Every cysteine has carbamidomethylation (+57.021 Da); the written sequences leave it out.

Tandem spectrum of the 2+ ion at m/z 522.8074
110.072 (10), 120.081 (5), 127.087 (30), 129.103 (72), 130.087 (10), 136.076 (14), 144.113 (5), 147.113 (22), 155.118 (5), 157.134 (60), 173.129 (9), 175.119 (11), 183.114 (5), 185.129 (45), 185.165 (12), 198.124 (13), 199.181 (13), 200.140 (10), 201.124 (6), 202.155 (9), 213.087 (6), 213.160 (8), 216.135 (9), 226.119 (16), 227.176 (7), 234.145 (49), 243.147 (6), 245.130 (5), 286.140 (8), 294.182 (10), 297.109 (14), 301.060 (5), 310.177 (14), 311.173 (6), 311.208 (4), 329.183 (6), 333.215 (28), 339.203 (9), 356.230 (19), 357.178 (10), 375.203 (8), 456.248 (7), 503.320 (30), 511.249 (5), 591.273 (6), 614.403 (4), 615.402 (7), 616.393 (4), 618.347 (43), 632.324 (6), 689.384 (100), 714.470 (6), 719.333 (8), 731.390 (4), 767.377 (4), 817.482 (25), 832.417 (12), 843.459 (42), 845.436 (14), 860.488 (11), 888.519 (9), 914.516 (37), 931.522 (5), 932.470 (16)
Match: (carb)-LAKADGIVSK, probability 95%; else LAK(carb)ADGIVSK, probability 5%
The doubt is over which residue is modified.
Mods: carbamylation on the N-terminus | Precursor mass error: +2.6 ppm | Explained intensity: 46% | Organism: Homo sapiens | Measured neutral mass: 1043.600 Da
Fragment annotation, taking the likeliest candidate: 129.10: a(1); 130.09: y(1)-NH3; 147.11: y(1); 185.17: IV-CO internal; 200.14: a(2); 213.16: IV internal; 216.14: y(2)-H2O; 234.15: y(2); 286.14: DGI internal; 333.22: y(3); 339.20: b(3)-NH3; 356.23: b(3); 357.18: ADGI internal; 503.32: y(5); 618.35: y(6); 689.38: y(7); 817.48: y(8); 888.52: y(9)

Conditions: Sampled organism(s): Homo sapiens. The sample: strain: HEK293T; material: cells; method: Q Exactive, data-dependent MS/MS. Digestion protease: trypsin. The data were collected using HCD fragmentation.